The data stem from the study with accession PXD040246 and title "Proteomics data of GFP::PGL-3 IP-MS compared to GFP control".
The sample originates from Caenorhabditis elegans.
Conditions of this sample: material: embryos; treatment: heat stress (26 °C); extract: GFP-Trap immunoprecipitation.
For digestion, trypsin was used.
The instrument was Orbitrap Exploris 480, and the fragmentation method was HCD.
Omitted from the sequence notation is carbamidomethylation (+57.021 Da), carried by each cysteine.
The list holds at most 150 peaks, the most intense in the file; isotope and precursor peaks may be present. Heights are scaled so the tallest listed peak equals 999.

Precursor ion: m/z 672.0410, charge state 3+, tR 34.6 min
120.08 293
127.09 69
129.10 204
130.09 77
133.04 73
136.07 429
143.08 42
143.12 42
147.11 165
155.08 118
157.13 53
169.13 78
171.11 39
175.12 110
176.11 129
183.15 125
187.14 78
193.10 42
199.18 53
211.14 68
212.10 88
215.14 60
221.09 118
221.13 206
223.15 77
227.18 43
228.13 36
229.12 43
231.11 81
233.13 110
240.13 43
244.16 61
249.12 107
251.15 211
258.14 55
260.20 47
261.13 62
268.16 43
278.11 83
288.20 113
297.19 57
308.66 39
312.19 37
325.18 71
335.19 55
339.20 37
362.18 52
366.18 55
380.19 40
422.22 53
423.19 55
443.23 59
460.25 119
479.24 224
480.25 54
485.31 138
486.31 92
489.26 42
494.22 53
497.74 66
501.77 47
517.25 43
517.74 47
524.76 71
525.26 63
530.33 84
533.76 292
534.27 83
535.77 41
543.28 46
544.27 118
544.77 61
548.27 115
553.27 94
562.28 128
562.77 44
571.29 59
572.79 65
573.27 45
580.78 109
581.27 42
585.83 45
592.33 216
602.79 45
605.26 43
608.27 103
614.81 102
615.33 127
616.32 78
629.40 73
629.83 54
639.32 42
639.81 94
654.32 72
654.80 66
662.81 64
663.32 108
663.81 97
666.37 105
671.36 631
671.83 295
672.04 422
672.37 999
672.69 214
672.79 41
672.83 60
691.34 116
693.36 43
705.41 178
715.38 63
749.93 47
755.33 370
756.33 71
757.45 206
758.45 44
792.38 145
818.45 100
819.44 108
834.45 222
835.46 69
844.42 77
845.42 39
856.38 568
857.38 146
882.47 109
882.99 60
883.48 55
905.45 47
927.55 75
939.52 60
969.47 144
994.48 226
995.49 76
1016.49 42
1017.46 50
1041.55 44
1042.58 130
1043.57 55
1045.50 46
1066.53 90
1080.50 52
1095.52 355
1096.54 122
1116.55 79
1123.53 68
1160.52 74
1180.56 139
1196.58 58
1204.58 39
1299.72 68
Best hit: HLEHVVEKDGIQVIELR
How sure: 99%
Molecular formula: C89H148N26O27; Calculated mass: 2013.1007 Da; Mass error: +0.2 ppm; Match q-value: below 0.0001; Source protein: Fatty acid synthase (fasn-1, P91871); Location: 1109-1125; Species: Caenorhabditis elegans; Measured neutral mass: 2013.101 Da; Residues the ladder does not order: H1-L2, I14-E15
What each peak is: 672.37 precursor(3+)+i, 672.04 precursor(3+), 251.15 b2, 757.45 y6, 1042.58 y9, 544.27 b9(2+), 288.20 y2, 175.12 y1, 882.47 y15(2+), 666.37 precursor-NH3(3+), 530.33 y4, 616.32 b5, 844.42 b7, 223.15 a2, 927.55 y8, 629.40 y5, 1299.72 y11, 572.79 b10(2+), 715.38 b6, 544.77 b9(2+)+i, 362.18 b3-H2O, 758.45 y6+i, 693.36 b12(2+), 517.25 b4, 489.26 a4, 535.77 b9-NH3(2+), 380.19 b3, 308.66 b5(2+)